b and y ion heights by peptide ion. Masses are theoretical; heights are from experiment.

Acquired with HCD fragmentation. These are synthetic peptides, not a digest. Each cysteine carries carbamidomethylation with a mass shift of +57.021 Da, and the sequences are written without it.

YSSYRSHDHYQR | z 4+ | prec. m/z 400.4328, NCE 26
[
175.12(0.020) [y1]
251.10(0.010) [b2]
302.15(0.110) [y4++]
303.18(0.030) [y2]
359.67(0.060) [y5++]
421.20(0.020) [y9+++]
428.20(0.020) [y6++]
450.21(0.240) [y10+++]
466.24(0.110) [y3]
471.71(0.050) [y7++]
479.22(1.000) [y11+++]
603.30(0.090) [y4]
631.29(0.040) [y9++]
674.81(0.030) [y10++]
718.33(0.040) [y5]
]

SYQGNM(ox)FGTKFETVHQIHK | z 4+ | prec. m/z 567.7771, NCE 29
[
147.11(0.490) [y1]
251.10(0.510) [b2]
284.17(0.163) [y2]
331.69(0.143) [y5++]
379.16(0.082) [b3]
381.22(0.061) [y6++]
397.26(0.041) [y3]
431.75(0.061) [y7++]
456.59(0.041) [y11+++]
475.59(0.102) [y12+++]
524.62(0.061) [y13+++]
525.31(0.102) [y4]
569.80(0.122) [y9++]
573.63(0.122) [y14+++]
611.64(0.102) [y15+++]
630.65(1.000) [y16+++]
633.85(0.041) [y10++]
673.34(0.653) [y17+++]
684.38(0.163) [y11++]
712.89(0.714) [y12++]
786.42(0.245) [y13++]
859.94(0.082) [y14++]
862.49(0.102) [y7]
945.47(0.061) [y16++]
991.53(0.041) [y8]
]

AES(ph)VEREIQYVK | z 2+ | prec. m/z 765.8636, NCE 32
[
147.11(1.000) [y1]
201.09(0.120) [b2]
246.18(0.710) [y2]
368.09(0.060) [b3]
409.24(0.390) [y3]
441.17(0.080) [b7++]
537.30(0.170) [y4]
561.74(0.190) [b9++]
582.32(0.160) [y9++]
643.28(0.080) [b10++]
650.39(0.070) [y5]
665.82(0.040) [y10++]
752.30(0.060) [b6]
779.43(0.070) [y6]
881.34(0.150) [b7]
935.53(0.090) [y7]
994.42(0.210) [b8]
1064.57(0.130) [y8]
1122.48(0.420) [b9]
1163.64(0.070) [y9]
1285.55(0.260) [b10]
1384.61(0.110) [b11]
]